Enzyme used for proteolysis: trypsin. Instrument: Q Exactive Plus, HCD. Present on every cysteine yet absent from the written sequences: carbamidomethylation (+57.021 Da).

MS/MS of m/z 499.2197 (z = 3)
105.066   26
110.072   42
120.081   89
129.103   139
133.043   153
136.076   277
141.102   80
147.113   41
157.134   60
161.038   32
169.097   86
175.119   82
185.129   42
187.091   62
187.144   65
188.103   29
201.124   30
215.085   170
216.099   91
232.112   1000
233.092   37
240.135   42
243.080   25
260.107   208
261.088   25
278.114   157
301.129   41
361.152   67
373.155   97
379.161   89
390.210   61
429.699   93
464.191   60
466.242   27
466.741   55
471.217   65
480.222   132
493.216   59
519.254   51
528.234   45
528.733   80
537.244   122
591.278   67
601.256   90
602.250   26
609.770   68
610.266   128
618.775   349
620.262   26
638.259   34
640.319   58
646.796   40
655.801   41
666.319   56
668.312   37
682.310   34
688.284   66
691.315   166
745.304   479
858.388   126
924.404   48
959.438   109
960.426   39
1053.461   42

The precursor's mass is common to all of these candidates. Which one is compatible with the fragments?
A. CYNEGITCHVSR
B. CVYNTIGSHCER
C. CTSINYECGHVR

CVYNTIGSHCER, option B. Matched b and y ions by option: 2 for A, 16 for B and 2 for C.

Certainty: 99%
What each peak is: 175.119 = y1; 464.191 = y3; 601.256 = y4; 301.129 = y4 2+; 688.284 = y5; 745.304 = y6; 373.155 = y6 2+; 858.388 = y7; 429.699 = y7 2+; 959.438 = y8; 480.222 = y8 2+; 537.244 = y9 2+; 618.775 = y10 2+; 668.312 = y11 2+; 260.107 = b2; 638.259 = b5; 471.217 = y8-H2O 2+; 528.234 = y9-H2O 2+; 528.733 = y9-NH3 2+; 609.770 = y10-H2O 2+; 610.266 = y10-NH3 2+; 133.043 = a1; 232.112 = a2; 493.216 = precursor-H2O 3+; 188.103 = int. NT-CO; 216.099 = int. NT; 278.114 = int. YN; 361.152 = int. YNT-H2O; 379.161 = int. YNT; 110.072 = immonium H; 136.076 = immonium Y
Likely interfering peptide: IAEKEEEFENTR (3+), giving 185.129 = b2; 390.210 = y3; 519.254 = y4; 666.319 = y5; 924.404 = y7